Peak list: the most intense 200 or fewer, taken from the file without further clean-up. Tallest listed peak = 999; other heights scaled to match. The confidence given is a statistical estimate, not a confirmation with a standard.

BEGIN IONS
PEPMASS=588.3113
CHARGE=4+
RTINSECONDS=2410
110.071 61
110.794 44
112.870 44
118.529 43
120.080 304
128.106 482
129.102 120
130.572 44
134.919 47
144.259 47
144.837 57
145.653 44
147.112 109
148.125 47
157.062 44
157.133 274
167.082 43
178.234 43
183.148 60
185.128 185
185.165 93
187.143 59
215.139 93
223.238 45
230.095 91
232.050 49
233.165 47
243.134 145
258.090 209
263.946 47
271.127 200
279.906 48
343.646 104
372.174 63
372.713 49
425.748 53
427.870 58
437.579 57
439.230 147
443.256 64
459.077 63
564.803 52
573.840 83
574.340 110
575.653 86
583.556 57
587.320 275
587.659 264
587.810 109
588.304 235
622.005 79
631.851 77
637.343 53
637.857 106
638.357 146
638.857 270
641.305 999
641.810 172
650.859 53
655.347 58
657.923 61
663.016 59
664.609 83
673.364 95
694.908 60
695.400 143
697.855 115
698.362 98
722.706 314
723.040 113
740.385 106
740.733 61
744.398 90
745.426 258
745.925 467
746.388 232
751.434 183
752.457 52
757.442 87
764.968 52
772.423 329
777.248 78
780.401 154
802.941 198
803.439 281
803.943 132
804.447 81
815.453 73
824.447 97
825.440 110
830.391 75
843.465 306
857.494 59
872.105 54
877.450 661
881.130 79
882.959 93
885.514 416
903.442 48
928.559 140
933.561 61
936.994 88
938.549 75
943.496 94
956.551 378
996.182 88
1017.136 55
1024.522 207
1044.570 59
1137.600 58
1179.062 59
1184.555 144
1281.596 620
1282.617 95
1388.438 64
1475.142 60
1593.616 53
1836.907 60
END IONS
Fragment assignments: y1+ 147.11 | y6+ 780.40 | y7+ 877.45 | y7++ 439.23 | y8+ 1024.52 | y9+ 1184.56 | y10+ 1281.60 | y10++ 641.31 | y10+++ 427.87 | y11++ 697.86 | y15++ 882.96 | y19+++ 722.71 | y20+++ 746.39 | b2+ 185.13 | b9+ 857.49 | b10+ 956.55 | y1-H2O+ 129.10 | b10-H2O+ 938.55 | b13-NH3++ 655.35 | a2+ 157.13 | a10+ 928.56 | immonium F 120.08 | y10++ iso1 641.81 | y11++ iso1 698.36 | y19+++ iso1 723.04
Ranked matches:
#1 IASASRVTAVIPC[Carbamidomethyl]FPYARQDK (0.99)
Error: -4.4 ppm
Share of listed intensity explained: 37%
Measured neutral mass: 2349.216 Da

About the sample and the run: Origin (species): Homo sapiens. Cleavage enzyme: trypsin. Note that fragmentation was by HCD.